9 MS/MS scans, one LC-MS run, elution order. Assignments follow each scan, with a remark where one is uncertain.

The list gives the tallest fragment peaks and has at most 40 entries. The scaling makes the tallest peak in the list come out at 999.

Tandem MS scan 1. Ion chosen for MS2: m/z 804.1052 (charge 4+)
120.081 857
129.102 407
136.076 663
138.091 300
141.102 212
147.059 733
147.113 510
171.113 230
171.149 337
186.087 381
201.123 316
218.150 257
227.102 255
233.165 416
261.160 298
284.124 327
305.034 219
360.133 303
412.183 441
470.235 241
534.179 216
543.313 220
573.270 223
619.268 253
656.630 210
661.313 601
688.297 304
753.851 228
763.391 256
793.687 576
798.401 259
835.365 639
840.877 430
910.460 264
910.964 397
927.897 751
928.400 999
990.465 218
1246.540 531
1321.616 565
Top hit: LGC[+71.0371]EVDFPEGQIC[+71.0371]C[+71.0371]GQPAYNSGYVHDAK 0.90
Annotated peaks: y1+ +K at 147.113, y2+ +A at 218.150, y4+ +HD at 470.235, y9+ at 990.465, y12+ +PAY at 1321.616, y12++ at 661.313, y14++ +GQ at 753.851, y15++ +C[+71.0371] at 840.877, y16++ +C[+71.0371] at 927.897, y17+++ +I at 656.630, y21+++ at 793.687, b2+ +LG at 171.113, b5+ +C[+71.0371]EV at 573.270, b6+ +D at 688.297, b7+ +F at 835.365, b11+ at 1246.540, y1-H2O+ at 129.102, y2-NH3+ at 201.123, int GQ at 186.087, int PE at 227.102, int PEG at 284.124, int C[+71.0371]GQ at 360.133, int PEGQ at 412.183, int C[+71.0371]C[+71.0371]GQ at 534.179, Imm-F at 120.081, Imm-Y at 136.076, y16++ iso1 at 928.400

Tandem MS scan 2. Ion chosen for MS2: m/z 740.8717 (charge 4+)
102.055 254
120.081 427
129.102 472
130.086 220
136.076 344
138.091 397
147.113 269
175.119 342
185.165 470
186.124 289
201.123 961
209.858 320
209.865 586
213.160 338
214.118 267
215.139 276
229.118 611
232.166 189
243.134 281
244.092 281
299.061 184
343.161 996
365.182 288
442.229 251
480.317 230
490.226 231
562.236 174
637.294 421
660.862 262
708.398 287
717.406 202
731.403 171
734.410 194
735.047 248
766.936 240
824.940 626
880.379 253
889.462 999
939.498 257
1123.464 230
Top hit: VILTAPGKNEDVTIVMGVNEDQFDAER 0.60
Annotated peaks: y1+ +R at 175.119, y4+ +DAE at 490.226, y5+ +F at 637.294, y7+ +DQ at 880.379, y9+ +NE at 1123.464, y9++ at 562.236, b2+ +VI at 213.160, b5-H2O+ at 480.317, b13-H2O++ at 660.862, b14-H2O++ at 717.406, b15-H2O++ at 766.936, a2+ at 185.165, int VNE at 343.161, Imm-E at 102.055, Imm-F at 120.081

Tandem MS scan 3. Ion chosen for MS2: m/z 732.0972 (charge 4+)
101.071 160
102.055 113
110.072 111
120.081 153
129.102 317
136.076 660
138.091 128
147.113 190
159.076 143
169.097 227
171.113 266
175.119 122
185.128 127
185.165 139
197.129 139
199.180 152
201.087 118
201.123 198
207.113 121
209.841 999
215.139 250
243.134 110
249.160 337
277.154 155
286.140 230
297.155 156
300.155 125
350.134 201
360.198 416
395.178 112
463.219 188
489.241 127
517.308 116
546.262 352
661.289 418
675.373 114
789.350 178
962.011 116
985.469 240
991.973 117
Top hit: IYGEIVGYGSTGDAYHITAPAQDGEGGAR 0.90
Share of listed intensity explained: 47%
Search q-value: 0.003
Annotated peaks: y1+ +R at 175.119, y4+ +GGA at 360.198, y5+ +E at 489.241, y6+ +G at 546.262, y7+ +D at 661.289, y8+ +Q at 789.350, y8++ at 395.178, b2+ +IY at 277.154, b4+ +GE at 463.219, b6+ +IV at 675.373, a2+ at 249.160, int PAQ at 297.155, int GEI at 300.155, int YGE at 350.134, Imm-Q at 101.071, Imm-E at 102.055, Imm-H at 110.072, Imm-Y at 136.076

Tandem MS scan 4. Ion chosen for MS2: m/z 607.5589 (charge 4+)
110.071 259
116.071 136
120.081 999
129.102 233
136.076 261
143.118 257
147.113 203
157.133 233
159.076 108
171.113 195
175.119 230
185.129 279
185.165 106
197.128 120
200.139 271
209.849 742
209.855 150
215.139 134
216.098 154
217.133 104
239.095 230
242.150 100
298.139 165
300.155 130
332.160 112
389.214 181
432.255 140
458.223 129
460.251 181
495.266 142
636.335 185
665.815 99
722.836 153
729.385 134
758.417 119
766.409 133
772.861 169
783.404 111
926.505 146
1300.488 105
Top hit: ALDSAIIAAADEC[+71.0371]SVPAGGALAVDR 0.90
Annotated peaks: y1+ +R at 175.119, y3+ +VD at 389.214, y4+ +A at 460.251, y8+ at 758.417, y10+ +PA at 926.505, b2+ +AL at 185.129, b3+ +D at 300.155, b5+ +SA at 458.223, a2+ at 157.133, int GAL at 242.150

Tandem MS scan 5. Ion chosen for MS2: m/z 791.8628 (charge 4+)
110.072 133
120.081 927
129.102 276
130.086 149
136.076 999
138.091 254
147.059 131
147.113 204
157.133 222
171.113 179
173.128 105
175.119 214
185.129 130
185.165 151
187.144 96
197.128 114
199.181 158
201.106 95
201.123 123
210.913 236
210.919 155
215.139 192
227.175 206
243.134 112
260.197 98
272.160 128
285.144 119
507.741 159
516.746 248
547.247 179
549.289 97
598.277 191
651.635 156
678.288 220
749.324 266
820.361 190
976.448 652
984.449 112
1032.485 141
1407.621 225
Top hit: IGC[+71.0371]M[+15.9949]IAATTTYPMTSKPEDVFAAMENER 0.85
Annotated peaks: y1+ +R at 175.119, y4+ +ENE at 547.247, y5+ +M at 678.288, y6+ +A at 749.324, y7+ +A at 820.361, y12+ at 1407.621, y17++ at 976.448, b2+ +IG at 171.113, b10-H2O+ at 1032.485, int IA-CO at 157.133, int IA at 185.129, Imm-F at 120.081, Imm-Y at 136.076

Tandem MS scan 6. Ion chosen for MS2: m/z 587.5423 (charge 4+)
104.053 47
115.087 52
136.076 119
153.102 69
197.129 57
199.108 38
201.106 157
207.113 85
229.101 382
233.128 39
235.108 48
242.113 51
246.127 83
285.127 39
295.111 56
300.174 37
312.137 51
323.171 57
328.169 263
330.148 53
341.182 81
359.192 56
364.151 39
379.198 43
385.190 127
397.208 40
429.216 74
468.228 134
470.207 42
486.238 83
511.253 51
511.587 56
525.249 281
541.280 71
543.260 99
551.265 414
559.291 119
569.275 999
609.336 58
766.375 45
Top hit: AYELPELPYAYDALEPHIDK 0.60
Annotated peaks: y5+ at 609.336, y13++ at 766.375, y13+++ at 511.253, b2+ +AY at 235.108, b3+ +E at 364.151, a2+ at 207.113, Imm-Y at 136.076, y13+++ iso1 at 511.587

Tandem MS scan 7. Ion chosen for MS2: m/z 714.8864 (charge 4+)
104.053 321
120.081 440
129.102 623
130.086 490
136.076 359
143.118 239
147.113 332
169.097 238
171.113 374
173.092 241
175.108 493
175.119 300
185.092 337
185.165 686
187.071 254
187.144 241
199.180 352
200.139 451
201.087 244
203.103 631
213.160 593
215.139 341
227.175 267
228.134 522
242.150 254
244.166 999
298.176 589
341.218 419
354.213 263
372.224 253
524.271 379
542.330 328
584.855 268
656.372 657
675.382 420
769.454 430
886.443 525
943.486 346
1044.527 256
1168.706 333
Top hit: TTLLNLLATIDKPTQGEMM[+15.9949]INGIQPK 0.50 or TTLLNLLATIDKPTQGEM[+15.9949]MINGIQPK 0.40
Annotated peaks, assuming the first: y1+ +K at 147.113, y2+ +P at 244.166, y3+ +Q at 372.224, y5+ +GI at 542.330, y6+ +N at 656.372, y7+ +I at 769.454, y9++ +MM[+15.9949] at 524.271, b2+ +TT at 203.103, y1-H2O+ at 129.102, y1-NH3+ at 130.086, y3-H2O+ at 354.213, b2-H2O+ at 185.092, b3-H2O+ at 298.176, a2+ at 175.108, int GI-CO at 143.118, int GI at 171.113, int AT at 173.092, int GE at 187.071, int TL-CO at 187.144, int LL-CO at 199.180, int LN-CO at 200.139, int TL at 215.139, int LL at 227.175, int LN at 228.134, int IQ at 242.150, int LLN at 341.218, Imm-M at 104.053

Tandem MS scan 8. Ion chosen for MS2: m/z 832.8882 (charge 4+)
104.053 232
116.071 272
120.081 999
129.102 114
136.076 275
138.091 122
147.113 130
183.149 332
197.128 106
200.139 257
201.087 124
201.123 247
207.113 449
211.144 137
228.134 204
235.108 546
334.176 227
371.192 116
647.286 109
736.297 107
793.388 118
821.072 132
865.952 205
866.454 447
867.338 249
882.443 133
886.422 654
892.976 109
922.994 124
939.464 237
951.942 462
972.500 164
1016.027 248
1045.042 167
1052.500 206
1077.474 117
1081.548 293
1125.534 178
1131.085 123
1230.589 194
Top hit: EAFEAC[+71.0371]M[+15.9949]PIFSLMGENIQYQGPAGSGQHTK 0.90
Annotated peaks: y1+ +K at 147.113, y9+ at 882.443, y10+ +G at 939.464, y12+ +YQ at 1230.589, y15++ +NIQ at 793.388, y17++ +GE at 886.422, y18++ +M at 951.942, y21++ +FSL at 1125.534, b2+ +EA at 201.087, y1-H2O+ at 129.102, y2-NH3++ at 116.071, int PI-CO at 183.149, int NI-CO at 200.139, int SL at 201.123, int FS-CO at 207.113, int PI at 211.144, int NI at 228.134, int FS at 235.108, Imm-M at 104.053, Imm-F at 120.081, Imm-Y at 136.076

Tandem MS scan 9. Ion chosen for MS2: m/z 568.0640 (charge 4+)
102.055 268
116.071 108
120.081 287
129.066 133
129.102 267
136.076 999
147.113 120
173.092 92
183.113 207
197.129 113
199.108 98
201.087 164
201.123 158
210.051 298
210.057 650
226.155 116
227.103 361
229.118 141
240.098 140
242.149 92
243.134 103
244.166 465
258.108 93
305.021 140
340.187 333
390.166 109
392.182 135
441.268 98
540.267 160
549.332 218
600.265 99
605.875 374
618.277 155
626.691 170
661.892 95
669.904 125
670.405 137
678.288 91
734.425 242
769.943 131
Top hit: EVYPELAEQLELAIKGELPK 0.99
Share of listed intensity explained: 73%
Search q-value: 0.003
Annotated peaks: y1+ +K at 147.113, y2+ +P at 244.166, y10++ at 549.332, y11++ +L at 605.875, y12++ +Q at 669.904, y13++ +E at 734.425, y14++ +A at 769.943, y17+++ +PEL at 626.691, b2+ +EV at 229.118, b3+ +Y at 392.182, b5+ +PE at 618.277, y1-H2O+ at 129.102, y2-H2O+ at 226.155, b5-H2O+ at 600.265, a1+ at 102.055, a2+ at 201.123, int AE-CO at 173.092, int PE-CO at 199.108, int AE at 201.087, int PE at 227.103, int EQ-H2O at 240.098, int QL at 242.149, int EL at 243.134, int EQ at 258.108, int PEL at 340.187, int YPE at 390.166, int PELAE at 540.267, Imm-Y at 136.076, y12++ iso1 at 670.405

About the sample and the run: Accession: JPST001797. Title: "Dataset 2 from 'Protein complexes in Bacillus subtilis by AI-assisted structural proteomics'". Species: Bacillus subtilis subsp. subtilis str. 168. Whole-cell crosslinking mass spectrometry maps protein-protein interactions in Bacillus subtilis. Cells were crosslinked in suspension with the cleavable crosslinker DSSO, lysed, and this dataset covers the cell debris (insoluble) proteome, digested, enriched and fractionated by strong cation exchange and peptide size exclusion chromatography. Interactions were used to validate AlphaFold-Multimer structural models. The sample: strain: 168; material: cell debris (insoluble fraction); treatment: in-cell crosslinking with DSSO; fraction: SCX 2, SEC 7. Protease used: trypsin. Data were collected on Q Exactive HF.